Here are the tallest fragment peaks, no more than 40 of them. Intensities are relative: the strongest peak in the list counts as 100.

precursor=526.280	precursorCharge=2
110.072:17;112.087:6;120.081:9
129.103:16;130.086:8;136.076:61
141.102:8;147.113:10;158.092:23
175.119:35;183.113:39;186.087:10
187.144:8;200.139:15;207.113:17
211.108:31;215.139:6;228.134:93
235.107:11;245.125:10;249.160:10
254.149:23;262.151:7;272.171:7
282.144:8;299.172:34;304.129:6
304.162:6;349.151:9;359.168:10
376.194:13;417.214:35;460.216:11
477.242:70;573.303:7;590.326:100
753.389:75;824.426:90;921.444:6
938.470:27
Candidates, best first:
1) LNAYITNSR, probability 99%
Explained intensity: 80%; Bonds covered: 8 of 8; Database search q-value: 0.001; Species: Spodoptera frugiperda; Order taken from the database: none
Matched peaks: 112.087 [Imm-R-NH3], 136.076 [Imm-Y], 158.092 [y1-NH3], 175.119 [y1], 186.087 [NA internal], 187.144 [IT-CO internal], 200.139 [a2], 207.113 [AY-CO internal], 211.108 [b2-NH3], 215.139 [IT internal], 228.134 [b2], 235.107 [AY internal], 245.125 [y2-NH3], 262.151 [y2], 282.144 [b3-NH3], 299.172 [b3], 349.151 [NAY internal], 359.168 [y3-NH3], 376.194 [y3], 460.216 [y4-NH3], 477.242 [y4], 573.303 [y5-NH3], 590.326 [y5], 753.389 [y6], 824.426 [y7], 921.444 [y8-NH3], 938.470 [y8]

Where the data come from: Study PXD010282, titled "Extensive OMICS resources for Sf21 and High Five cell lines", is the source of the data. Species listed for the study: Spodoptera frugiperda and Trichoplusia ni. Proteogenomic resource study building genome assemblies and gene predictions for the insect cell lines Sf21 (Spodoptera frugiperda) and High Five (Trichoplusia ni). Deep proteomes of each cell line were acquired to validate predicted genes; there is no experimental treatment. Sample conditions: strain: Sf21; material: cells; extract: tryptic peptides, high pH reversed-phase prefractionated; method: MaxQuant Andromeda peak list, HCD FTMS. The enzyme used for digestion was trypsin. Processing: isotope clusters collapsed and converted to charge 1; other peaks left as measured.